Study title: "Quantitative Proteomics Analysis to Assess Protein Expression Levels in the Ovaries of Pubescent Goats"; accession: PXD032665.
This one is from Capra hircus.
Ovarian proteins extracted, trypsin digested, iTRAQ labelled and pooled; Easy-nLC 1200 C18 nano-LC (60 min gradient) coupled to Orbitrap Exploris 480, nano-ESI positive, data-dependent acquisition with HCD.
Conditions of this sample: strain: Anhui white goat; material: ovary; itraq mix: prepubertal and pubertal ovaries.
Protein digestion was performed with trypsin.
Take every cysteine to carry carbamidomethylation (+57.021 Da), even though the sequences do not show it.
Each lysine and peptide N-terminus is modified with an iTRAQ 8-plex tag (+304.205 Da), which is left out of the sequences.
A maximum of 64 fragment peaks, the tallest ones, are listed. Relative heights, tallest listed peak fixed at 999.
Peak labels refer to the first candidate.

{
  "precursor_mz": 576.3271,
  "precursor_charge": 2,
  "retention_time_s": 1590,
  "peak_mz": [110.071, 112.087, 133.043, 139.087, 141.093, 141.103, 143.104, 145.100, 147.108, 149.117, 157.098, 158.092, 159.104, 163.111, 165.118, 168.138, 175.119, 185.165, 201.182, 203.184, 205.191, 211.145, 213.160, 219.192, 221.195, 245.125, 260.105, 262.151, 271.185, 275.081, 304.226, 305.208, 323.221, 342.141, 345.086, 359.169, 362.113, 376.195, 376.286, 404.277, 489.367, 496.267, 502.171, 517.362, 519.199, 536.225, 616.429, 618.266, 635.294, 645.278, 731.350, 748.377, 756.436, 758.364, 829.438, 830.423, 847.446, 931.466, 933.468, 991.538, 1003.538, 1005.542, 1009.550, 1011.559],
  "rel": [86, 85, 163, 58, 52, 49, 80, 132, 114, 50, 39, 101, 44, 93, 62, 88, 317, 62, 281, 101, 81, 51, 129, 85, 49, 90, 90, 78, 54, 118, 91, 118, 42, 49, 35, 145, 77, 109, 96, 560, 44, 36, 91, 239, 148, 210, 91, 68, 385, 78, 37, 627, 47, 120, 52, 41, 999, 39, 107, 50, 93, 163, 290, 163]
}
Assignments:
m/z 112.09: immonium R-17
m/z 133.04: immonium C(cam)
m/z 158.09: y1-17
m/z 175.12: y1
m/z 185.17: int IV-28
m/z 213.16: int IV
m/z 245.13: y2-17
m/z 260.11: y4-17^2
m/z 262.15: y2
m/z 275.08: int CN
m/z 359.17: y3-17
m/z 362.11: int CNS
m/z 376.20: y3
m/z 376.29: a1
m/z 404.28: b1
m/z 489.37: a2
m/z 517.36: b2
m/z 519.20: y4-17
m/z 536.23: y4
m/z 616.43: b3
m/z 618.27: y5-17
m/z 635.29: y5
m/z 731.35: y6-17
m/z 748.38: y6
Peptide call: VIVCNSR (near certain, 99%)
PTMs: only the fixed ones; Chemical formula: C41[13C]7H86N15[15N]O14S; Monoisotopic mass: 1150.6435 Da; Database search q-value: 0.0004; Precursor neutral mass: 1150.640 Da